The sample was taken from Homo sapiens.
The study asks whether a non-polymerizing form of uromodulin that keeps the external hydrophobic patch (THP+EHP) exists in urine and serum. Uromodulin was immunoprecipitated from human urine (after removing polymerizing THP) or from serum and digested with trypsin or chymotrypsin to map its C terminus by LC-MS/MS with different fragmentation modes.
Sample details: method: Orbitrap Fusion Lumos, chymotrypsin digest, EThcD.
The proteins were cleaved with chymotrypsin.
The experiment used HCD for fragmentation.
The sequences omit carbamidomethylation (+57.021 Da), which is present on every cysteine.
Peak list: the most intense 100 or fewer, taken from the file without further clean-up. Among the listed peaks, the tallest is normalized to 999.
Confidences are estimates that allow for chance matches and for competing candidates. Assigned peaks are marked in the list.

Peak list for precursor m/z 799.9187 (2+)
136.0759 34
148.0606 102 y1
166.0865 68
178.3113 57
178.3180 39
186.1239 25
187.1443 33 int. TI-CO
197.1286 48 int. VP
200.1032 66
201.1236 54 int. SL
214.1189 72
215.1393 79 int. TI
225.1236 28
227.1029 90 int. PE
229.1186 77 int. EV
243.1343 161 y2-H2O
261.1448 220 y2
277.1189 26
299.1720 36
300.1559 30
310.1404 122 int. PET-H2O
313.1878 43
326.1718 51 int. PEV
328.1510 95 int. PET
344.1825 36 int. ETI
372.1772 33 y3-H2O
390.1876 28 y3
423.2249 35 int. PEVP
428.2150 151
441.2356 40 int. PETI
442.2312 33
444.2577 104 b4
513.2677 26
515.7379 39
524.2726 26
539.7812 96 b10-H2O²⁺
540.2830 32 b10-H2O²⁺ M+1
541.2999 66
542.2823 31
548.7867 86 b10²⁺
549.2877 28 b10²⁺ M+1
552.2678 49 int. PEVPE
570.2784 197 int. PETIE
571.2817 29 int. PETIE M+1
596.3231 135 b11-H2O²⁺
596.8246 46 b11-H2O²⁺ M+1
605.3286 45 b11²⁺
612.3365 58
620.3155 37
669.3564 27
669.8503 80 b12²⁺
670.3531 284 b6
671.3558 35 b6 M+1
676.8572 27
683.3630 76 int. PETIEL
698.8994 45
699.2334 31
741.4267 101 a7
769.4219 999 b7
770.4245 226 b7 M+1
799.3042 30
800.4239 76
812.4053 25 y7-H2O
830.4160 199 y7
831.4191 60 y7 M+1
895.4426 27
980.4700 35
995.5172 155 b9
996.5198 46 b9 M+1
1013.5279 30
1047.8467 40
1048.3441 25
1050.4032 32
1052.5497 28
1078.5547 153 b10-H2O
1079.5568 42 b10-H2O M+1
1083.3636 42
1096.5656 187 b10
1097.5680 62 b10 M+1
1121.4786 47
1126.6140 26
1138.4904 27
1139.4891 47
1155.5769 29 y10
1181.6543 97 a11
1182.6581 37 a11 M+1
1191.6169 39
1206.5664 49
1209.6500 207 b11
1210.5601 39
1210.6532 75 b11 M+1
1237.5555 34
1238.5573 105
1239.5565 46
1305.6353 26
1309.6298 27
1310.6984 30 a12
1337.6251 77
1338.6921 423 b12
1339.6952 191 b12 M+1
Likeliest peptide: SRSLPEVPETIELE (almost certain, 99%)
Molecular formula: C69H115N17O26
Explained intensity: 74%
Precursor neutral mass: 1597.823 Da
Termini: one end was not made by the enzyme